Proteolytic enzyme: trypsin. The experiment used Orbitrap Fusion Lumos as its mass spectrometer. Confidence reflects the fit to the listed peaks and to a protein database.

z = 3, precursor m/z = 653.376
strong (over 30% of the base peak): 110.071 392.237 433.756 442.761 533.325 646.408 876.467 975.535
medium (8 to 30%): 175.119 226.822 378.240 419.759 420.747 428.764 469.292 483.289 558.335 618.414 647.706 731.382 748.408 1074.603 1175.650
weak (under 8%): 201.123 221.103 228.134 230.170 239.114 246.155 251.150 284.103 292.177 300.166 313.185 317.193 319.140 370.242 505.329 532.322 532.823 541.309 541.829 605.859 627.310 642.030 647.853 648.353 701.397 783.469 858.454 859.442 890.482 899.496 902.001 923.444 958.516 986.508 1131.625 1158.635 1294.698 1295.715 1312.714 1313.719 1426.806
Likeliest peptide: [+304.2071]-EVLHTVVQW[+3.9949]QLAAR
Certainty: 90%
Modifications: a TMTpro tag on the N-terminus and oxidation to kynurenine on W9; Chemical formula: C82[13C]7H145N23[15N]2O24; Bond coverage: 11 of 13; Protein match: Large ribosomal subunit protein uL4 (rplD, P61061); Location: 31-44
Peak labels: 110.071 = imm(H); 175.119 = y1; 201.123 = int. TV; 221.103 = int. HT-18; 228.134 = int. VQ; 239.114 = int. HT; 246.155 = y2; 251.150 = int. LH; 300.166 = y3-17; 313.185 = int. QLA; 317.193 = y3; 319.140 = int. QW[+3.9949]; 392.237 = b4(2+); 433.756 = b5-18(2+); 442.761 = b5(2+); 483.289 = b6-18(2+); 505.329 = a2; 532.823 = b7-18(2+); 533.325 = b2; 541.309 = y5-17; 541.829 = b7(2+); 558.335 = y5; 605.859 = b8(2+); 618.414 = a3; 646.408 = b3; 647.706 = precursor-17(3+); 647.853 = y11-18(2+); 648.353 = y11-18(2+) isotope; 731.382 = y6-17; 748.408 = y6; 783.469 = b4; 859.442 = y7-17; 876.467 = y7; 958.516 = y8-17; 975.535 = y8; 1074.603 = y9; 1158.635 = y10-17; 1175.650 = y10; 1294.698 = y11-18; 1312.714 = y11; 1313.719 = y11 isotope